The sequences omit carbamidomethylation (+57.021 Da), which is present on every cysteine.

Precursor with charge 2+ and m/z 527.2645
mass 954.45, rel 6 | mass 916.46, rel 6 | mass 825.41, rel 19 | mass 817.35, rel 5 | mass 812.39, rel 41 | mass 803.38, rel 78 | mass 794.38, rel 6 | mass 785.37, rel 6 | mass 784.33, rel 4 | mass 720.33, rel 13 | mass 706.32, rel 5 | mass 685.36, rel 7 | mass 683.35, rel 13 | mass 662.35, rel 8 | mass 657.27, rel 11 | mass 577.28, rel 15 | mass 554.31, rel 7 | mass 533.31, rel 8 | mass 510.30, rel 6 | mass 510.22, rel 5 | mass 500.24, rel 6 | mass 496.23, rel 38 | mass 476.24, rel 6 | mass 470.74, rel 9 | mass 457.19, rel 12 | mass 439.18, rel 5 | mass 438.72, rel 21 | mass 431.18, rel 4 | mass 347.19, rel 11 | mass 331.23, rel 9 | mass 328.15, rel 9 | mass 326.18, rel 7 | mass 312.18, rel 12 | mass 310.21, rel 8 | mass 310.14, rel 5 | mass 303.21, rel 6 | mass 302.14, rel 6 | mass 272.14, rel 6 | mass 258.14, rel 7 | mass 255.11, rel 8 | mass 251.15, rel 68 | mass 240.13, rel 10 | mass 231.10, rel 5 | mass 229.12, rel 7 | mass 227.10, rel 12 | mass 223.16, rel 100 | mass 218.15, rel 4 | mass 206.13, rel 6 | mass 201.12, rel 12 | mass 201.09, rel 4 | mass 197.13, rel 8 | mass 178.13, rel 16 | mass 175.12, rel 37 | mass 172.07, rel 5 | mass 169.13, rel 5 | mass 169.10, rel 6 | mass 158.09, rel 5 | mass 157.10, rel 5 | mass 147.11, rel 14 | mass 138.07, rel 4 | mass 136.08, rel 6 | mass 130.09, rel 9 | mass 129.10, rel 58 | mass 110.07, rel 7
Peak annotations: y1 at 147.11, y3 at 347.19, y4 at 476.24, y5 at 577.28, y6 at 706.32, y7 at 803.38, y8 at 916.46, b2 at 251.15, y1-18 at 129.10, y1-17 at 130.09, y2-18 at 258.14, y7-18 at 785.37, a2 at 223.16, internal TEA at 302.14, internal PET-18 at 310.14, internal PET at 328.15, internal ETEA at 431.18, internal PETE at 457.19, internal PETEAE at 657.27, immonium H at 110.07
Possible identities: {"HLPETEAEK": "near certain"}
Molecular formula: C45H72N12O17
Theoretical neutral mass: 1052.5138 Da
Share of listed intensity explained: 50%
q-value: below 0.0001
Precursor neutral mass: 1052.514 Da
Order not shown by the fragments: A7-E8

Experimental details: Species sampled: Moorella thermoacetica ATCC 39073. Recorded for this sample: strain: ATCC 39073. The enzyme used for digestion was trypsin. Instrument used: Orbitrap Fusion Lumos. Fragmentation used: HCD.